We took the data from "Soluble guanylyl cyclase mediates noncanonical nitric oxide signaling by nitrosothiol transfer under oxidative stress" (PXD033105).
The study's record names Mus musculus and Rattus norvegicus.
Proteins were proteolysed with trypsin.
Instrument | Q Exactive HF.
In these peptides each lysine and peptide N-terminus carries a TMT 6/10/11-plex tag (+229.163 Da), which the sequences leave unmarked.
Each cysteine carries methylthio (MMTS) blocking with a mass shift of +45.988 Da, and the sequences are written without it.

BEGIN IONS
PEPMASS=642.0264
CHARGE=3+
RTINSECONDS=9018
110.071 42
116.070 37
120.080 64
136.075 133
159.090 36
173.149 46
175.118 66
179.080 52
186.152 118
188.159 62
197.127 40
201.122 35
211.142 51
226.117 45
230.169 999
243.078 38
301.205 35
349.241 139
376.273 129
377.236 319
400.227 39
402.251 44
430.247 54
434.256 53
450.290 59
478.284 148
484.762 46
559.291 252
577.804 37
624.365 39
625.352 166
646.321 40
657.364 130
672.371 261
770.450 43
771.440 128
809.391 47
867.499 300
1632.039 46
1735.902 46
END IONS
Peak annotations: 175.12 y1, 400.23 y3, 657.36 y6, 770.45 y7, 867.50 y8, 434.26 y8^2+, 301.21 b1, 430.25 b2, 559.29 b3, 672.37 b4, 771.44 b5, 402.25 a2, 230.17 whole tag
Assignment: AEELVNTAPLTGVPQR
Posterior probability: 99%
Modified residues: only the fixed ones | Calculated mass: 1923.0628 Da | Precursor error: -2.8 ppm | Intensity explained: 54% | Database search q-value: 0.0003 | Order not fixed by the main ion series: N6-A8, T11-V13, P14-Q15